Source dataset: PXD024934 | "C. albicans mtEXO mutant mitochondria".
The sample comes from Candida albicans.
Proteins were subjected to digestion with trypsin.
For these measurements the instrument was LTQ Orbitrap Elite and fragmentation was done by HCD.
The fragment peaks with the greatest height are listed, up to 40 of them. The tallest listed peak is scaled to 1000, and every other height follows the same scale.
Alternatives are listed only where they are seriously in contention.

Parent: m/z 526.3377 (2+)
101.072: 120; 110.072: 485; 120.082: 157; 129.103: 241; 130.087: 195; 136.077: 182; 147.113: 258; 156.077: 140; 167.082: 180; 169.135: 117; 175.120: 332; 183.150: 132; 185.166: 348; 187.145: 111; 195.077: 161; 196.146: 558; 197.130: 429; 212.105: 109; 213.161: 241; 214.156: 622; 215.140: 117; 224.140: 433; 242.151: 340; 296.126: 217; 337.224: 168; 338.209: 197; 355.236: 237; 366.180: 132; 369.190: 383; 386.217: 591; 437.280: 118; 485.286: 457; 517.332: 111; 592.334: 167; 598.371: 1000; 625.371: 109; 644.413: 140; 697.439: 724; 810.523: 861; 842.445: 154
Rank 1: QLLVLVPNR
Posterior probability: 99%
Precursor mass error: +5.6 ppm
Share of listed intensity explained: 67%
Backbone bonds with an ion: 6 of 8
Organism: Candida albicans
Observed mass: 1050.661 Da
Stretches of unproven order: Q1-L2, P7-N8
Peaks accounted for: 101.072 [a1]; 169.135 [int(VP-CO)]; 175.120 [y1]; 185.166 [int(LV-CO)]; 197.130 [int(VP)]; 212.105 [int(PN)]; 213.161 [int(LV)]; 214.156 [a2]; 224.140 [b2-H2O]; 242.151 [b2]; 337.224 [b3-H2O]; 338.209 [b3-NH3]; 355.236 [b3]; 369.190 [y3-NH3]; 386.217 [y3]; 437.280 [b4-NH3]; 485.286 [y4]; 517.332 [precursor-H2O++]; 598.371 [y5]; 697.439 [y6]; 810.523 [y7]